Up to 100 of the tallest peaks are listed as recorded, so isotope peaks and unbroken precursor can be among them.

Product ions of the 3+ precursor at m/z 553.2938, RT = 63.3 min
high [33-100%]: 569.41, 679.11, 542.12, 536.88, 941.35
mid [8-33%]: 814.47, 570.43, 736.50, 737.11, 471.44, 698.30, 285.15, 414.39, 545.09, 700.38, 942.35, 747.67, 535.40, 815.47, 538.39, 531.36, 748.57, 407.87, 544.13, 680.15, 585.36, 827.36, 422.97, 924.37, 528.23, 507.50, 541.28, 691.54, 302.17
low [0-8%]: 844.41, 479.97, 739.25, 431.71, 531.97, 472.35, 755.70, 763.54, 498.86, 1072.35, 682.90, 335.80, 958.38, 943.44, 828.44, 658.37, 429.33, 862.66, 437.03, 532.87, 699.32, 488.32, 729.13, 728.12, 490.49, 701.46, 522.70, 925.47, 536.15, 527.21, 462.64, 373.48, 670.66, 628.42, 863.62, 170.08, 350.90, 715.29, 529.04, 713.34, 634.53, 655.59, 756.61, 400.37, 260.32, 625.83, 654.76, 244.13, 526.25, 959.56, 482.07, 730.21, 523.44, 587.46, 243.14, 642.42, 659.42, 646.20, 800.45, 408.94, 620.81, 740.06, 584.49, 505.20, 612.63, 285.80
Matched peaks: 260.32 [y2], 569.41 [y5], 700.38 [y6], 814.47 [y7], 407.87 [y7 2+], 679.11 [y12 2+], 736.50 [y13 2+], 302.17 [b2], 715.29 [b6], 844.41 [b7], 422.97 [b7 2+], 958.38 [b8], 545.09 [b9 2+], 698.30 [b6-NH3], 285.15 [y5 2+ or b2-NH3], 570.43 [y5 isotope], 699.32 [b6-NH3 isotope], 701.46 [y6 isotope], 815.47 [y7 isotope], 959.56 [b8 isotope]
Sequences that fit:
- WDGKDIENMPVLIK 0.99
Modifications: none; Elemental formula: C75H120N18O22S; Calculated monoisotopic mass: 1656.8545 Da; Cleavages seen: 7 of 13

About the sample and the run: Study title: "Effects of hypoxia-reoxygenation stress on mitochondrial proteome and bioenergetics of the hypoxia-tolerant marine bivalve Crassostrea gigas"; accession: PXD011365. Organism(s): Magallana gigas. Recorded for this sample: material: gill mitochondria. The digest was prepared with trypsin. Spectra were acquired by CID fragmentation. Fragment m/z values are accurate only to about 0.5.